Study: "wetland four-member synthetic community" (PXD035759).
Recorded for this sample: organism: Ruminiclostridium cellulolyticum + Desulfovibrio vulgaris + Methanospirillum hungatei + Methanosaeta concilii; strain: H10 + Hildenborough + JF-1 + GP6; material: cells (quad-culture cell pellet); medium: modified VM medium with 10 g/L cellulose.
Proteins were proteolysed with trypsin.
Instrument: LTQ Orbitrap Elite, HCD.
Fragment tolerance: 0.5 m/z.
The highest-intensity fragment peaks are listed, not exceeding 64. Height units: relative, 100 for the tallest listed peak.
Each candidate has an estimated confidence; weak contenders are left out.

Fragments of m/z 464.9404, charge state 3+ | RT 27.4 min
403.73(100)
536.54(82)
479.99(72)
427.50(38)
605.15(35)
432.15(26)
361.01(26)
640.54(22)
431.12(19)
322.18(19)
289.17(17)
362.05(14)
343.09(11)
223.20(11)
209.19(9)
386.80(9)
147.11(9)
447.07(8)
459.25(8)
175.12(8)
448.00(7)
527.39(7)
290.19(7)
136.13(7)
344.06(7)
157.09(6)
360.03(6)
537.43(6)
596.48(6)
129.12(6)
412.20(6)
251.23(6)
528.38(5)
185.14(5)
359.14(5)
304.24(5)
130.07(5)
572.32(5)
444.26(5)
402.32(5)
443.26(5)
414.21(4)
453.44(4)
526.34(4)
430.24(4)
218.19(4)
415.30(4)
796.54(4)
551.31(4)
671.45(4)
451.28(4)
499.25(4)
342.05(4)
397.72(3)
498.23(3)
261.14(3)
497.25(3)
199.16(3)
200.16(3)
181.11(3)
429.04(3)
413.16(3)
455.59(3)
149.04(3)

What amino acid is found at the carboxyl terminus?
It is arginine (R).

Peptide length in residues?
It has 12 residues.

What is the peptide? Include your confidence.
IAHIGENITIRR 99%

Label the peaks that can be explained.
175.12 y1
444.26 y3
386.80 y6++
451.28 y7++
479.99 y8++
536.54 y9++
605.15 y10++
403.73 y10+++
640.54 y11++
427.50 y11+++
185.14 b2
322.18 b3

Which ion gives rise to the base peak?
m/z 403.73 = y10+++; the last 10 residues (HIGENITIRR), charge 3+.